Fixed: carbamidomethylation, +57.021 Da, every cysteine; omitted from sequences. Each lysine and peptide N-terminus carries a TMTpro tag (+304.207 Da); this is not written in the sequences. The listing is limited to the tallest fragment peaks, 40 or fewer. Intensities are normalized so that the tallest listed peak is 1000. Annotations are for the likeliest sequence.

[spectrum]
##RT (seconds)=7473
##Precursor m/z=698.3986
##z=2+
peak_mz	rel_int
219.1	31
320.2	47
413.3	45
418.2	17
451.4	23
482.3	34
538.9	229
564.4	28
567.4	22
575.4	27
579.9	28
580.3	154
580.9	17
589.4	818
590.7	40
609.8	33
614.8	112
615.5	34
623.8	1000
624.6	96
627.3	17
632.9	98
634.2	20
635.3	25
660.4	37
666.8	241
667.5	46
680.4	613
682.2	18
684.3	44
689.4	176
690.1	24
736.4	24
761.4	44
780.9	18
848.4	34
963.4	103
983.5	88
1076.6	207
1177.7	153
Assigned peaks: 219.1 is y2, 320.2 is y3, 635.3 is y6, 736.4 is y7, 418.2 is b1, 660.4 is b3, 761.4 is b4, 848.4 is b5, 963.4 is b6, 1076.6 is b7, 1177.7 is b8, 689.4 is prec-H2O++
First choice: IELTSDLTSL, firm, 99%
PTMs: only the fixed ones | Formula: C55[13C]7H107N11[15N]2O22 | Mass error: -0.2 ppm | Bonds covered: 7 of 9 | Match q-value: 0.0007 | From protein: Matrix-remodelling associated 7 (Mxra7, Q9D1T2) | Residues whose order the peaks leave open: E2-L3, S9-L10

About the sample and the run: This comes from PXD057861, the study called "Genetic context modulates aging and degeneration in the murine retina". The sample was taken from Mus musculus. The sample: material: retina; mixed conditions: nine mouse strains at 4, 12 and 18 months, both sexes, plus pooled carrier channel. Peptides were generated by digestion with trypsin. Setup: Orbitrap Eclipse, CID. The fragment scans are low resolution (about ±0.5 m/z).